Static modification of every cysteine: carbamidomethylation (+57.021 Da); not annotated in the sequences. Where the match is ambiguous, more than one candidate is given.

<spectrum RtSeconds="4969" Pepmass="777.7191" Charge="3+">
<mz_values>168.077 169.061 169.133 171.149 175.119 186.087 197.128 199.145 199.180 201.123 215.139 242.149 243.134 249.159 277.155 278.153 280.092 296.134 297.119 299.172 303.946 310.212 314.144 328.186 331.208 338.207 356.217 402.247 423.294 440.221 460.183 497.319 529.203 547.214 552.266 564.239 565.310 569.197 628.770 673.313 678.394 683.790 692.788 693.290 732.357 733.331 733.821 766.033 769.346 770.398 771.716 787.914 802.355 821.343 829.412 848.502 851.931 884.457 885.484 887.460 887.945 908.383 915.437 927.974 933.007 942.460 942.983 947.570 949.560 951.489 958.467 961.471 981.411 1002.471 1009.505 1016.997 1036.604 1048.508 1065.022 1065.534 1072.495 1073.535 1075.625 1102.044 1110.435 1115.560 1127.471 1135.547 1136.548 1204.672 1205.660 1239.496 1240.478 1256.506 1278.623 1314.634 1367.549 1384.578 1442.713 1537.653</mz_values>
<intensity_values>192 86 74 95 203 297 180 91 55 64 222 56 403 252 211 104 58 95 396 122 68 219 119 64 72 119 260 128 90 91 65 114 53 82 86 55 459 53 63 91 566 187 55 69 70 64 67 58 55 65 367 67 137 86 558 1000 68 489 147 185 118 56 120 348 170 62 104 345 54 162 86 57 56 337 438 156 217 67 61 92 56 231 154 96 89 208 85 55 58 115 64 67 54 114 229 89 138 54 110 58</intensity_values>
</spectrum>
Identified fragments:
y8	848.502
y6	678.394
y16^2	884.457
y5	565.310
y18^2	1009.505
b3-NH3	297.119
parent-H2O^3	771.716
y17^2	927.974
y9	947.570
b2	186.087
internal-IY-CO	249.159
y19^2	1073.535
internal-IY	277.155
y1	175.119
b2-H2O	168.077
y10	1075.625
b12-NH3	1367.549
y4	402.247
internal-QVA	299.172
b3	314.144
y11	1204.672
b11	1256.506
y20^2	1102.044
b3-H2O	296.134
b2-NH3	169.061
b10	1127.471
b5-NH3	547.214
y3	331.208
internal-PMAIE(na)E	693.290
b11-NH3	1239.496
b4-NH3	460.183
y19-NH3^2	1065.022
b14-NH3	1537.653
b5	564.239
b12	1384.578
Best hit: QGQYSPMAIEEQVAVIYAGVR, carrying a sodium ion in place of a proton (+21.982 Da) at an undetermined site, probability 90%
Protein match: ATP synthase F(1) complex subunit alpha, mitochondrial (Atp5f1a, Q03265)
Position in protein: 473-493
Species: Mus musculus

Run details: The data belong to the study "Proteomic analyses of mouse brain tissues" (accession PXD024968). Sample organism: Mus musculus. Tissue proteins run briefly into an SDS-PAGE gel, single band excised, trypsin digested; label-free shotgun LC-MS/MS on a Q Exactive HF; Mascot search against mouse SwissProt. Enzyme: trypsin. Which instrument and fragmentation? Q Exactive HF and HCD.